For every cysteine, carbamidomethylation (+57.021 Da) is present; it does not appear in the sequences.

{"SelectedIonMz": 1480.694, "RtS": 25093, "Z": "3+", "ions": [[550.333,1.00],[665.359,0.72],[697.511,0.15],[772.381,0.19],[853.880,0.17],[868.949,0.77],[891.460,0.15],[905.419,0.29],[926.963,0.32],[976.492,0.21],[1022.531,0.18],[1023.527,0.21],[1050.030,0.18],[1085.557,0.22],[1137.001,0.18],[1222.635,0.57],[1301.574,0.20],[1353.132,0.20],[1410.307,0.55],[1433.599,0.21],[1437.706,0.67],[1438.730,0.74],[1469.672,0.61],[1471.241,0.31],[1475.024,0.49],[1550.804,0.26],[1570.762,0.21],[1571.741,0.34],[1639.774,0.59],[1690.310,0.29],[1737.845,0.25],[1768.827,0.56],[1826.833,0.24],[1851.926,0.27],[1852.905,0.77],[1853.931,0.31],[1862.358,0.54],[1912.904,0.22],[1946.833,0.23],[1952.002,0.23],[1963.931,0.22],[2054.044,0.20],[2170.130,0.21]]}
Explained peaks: y4 (550.333), y5 (665.359), y8 (1022.531), y10 (1222.635), y12 (1437.706), y13 (1550.804), y14++ (868.949), y15 (1851.926), b10 (905.419), b14 (1301.574), y7-NH3 (891.460), b9-H2O (772.381), p-NH3+++ (1475.024), y8 isotope (1023.527)
Potential peptides:
1. LTGSSATTADGTTHSFSDEEYIAFVDWINTSLNKDDYLVR, 0.90
Modifications: none; Chemical formula: C195H291N49O70; Explained intensity: 39%; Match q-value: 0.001; Measured neutral mass: 4439.060 Da

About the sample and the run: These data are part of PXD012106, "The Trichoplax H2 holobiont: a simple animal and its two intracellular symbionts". Sample: Trichoplax sp. H2. Sample conditions: material: whole animals. Proteolysis: trypsin. Fragmentation: HCD; instrument: Q Exactive.